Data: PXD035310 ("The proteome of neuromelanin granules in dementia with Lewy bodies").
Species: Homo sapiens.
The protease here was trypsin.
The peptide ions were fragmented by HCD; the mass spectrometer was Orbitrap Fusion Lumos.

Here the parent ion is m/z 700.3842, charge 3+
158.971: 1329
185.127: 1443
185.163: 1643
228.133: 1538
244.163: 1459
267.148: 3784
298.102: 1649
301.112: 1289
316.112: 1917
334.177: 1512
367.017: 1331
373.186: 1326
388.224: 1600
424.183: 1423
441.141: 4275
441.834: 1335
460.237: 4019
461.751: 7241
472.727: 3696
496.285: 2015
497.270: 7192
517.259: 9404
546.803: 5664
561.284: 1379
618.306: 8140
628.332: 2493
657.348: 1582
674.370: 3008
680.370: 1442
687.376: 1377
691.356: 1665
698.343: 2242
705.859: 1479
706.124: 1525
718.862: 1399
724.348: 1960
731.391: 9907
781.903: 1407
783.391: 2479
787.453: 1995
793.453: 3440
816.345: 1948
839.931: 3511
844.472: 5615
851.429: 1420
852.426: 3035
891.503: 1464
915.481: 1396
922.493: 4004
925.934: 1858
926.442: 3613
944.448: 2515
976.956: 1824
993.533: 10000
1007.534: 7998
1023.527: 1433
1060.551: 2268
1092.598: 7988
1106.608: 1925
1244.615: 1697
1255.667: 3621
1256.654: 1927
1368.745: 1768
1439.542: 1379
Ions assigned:
y4	517.259
y5	618.306
y6	731.391
y7	844.472
y8	1007.534
y9	1106.608
b4	496.285
b6	680.370
b7	793.453
b8	922.493
b8²⁺	461.751
b9	993.533
b9²⁺	497.270
b10	1092.598
b10²⁺	546.803
b11	1255.667
b11²⁺	628.332
b12	1368.745
b7-H2O²⁺	388.224
internal AVY	334.177
Sequences that fit:
#1 REPLPSLEAVYLITPSE[Carbamidomethyl]K: 0.65
#2 REPLPSLEAVYLITPSEK[Carbamidomethyl]: 0.05
#3 other: 0.30
These differ only in where the modification sits.
Observed mass: 2098.131 Da